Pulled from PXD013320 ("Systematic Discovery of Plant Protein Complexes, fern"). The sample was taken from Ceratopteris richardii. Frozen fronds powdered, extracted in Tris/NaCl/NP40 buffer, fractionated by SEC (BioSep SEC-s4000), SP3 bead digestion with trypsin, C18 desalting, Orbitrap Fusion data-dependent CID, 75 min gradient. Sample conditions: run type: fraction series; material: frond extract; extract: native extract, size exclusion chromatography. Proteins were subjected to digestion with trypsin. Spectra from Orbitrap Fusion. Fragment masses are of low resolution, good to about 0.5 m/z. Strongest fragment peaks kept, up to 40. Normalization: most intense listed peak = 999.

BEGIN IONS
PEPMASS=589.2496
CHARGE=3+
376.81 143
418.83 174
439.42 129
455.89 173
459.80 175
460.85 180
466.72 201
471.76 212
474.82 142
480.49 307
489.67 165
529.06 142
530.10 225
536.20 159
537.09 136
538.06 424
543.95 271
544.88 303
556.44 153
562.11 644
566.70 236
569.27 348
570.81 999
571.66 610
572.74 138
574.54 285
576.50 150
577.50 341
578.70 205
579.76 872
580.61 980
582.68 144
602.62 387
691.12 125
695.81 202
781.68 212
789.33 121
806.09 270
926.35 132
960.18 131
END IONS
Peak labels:
m/z 471.76: b(8)-H2O++
m/z 480.49: b(8)++
m/z 538.06: b(9)++
m/z 562.11: y(5)
m/z 569.27: b(5)
m/z 602.62: b(10)++
m/z 691.12: y(6)
m/z 781.68: b(13)++
m/z 806.09: y(7)
m/z 960.18: b(8)
Peptide call: TQHDSDYLDEPNM[+15.9949]GK
Conf.: 0.90
Modified residues: oxidation on M13
Elemental formula: C72H108N20O30S
Share of listed intensity explained: 27%
Source protein: Uncharacterized protein (KP509_07G019100, A0A8T2UCG8)